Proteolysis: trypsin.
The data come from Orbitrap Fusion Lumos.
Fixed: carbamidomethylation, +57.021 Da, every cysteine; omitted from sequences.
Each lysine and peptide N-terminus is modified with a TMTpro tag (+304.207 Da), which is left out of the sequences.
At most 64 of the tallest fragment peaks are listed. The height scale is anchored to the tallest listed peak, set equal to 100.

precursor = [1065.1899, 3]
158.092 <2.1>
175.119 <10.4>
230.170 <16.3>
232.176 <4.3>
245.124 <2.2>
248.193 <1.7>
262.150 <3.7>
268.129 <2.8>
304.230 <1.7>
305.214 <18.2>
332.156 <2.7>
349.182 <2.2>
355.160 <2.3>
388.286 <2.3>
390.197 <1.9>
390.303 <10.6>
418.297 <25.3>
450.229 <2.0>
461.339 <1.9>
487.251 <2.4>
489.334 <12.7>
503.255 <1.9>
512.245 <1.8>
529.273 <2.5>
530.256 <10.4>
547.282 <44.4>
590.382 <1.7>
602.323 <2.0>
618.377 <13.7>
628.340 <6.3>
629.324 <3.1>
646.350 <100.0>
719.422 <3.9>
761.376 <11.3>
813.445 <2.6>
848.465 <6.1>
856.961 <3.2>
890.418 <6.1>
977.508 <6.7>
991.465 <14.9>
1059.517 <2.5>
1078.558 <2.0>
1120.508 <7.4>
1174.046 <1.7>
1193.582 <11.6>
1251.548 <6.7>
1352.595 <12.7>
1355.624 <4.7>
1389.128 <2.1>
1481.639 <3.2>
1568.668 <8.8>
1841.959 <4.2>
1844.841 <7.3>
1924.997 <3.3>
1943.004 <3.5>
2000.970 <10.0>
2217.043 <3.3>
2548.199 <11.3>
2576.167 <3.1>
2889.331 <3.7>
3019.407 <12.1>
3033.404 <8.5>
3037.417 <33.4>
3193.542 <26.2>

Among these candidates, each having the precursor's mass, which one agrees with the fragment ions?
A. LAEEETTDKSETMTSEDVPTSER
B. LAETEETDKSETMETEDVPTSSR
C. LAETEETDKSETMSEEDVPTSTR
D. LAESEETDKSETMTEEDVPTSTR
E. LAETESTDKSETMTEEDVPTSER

Option B: LAETEETDKSETMETEDVPTSSR.

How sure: 0.99
Matched peaks:
y6: 646.350
y5: 547.282
p: 3193.542
b1: 418.297
tag ion: 305.214
y9: 991.465
b3: 618.377
b2: 489.334
y12: 1352.595
b8: 1193.582
y7: 761.376
b17: 2548.199
a1: 390.303
y5-NH3: 530.256
y1: 175.119
y15: 2000.970
y14: 1568.668
y10: 1120.508
b6: 977.508
y11: 1251.548
y6-H2O: 628.340
b5: 848.465
y8: 890.418
b11: 1841.959
b4: 719.422
y2: 262.150
b12: 1943.004
y17: 2217.043
b12-H2O: 1924.997
b10++: 856.961
y13: 1481.639
y6-NH3: 629.324
y20: 2576.167
y3-NH3: 332.156
b9++: 813.445
y5-H2O: 529.273
p-NH3+++: 1059.517
y3: 349.182
y2-NH3: 245.124
y1-NH3: 158.092
y4: 450.229
b7: 1078.558
a2: 461.339
a3: 590.382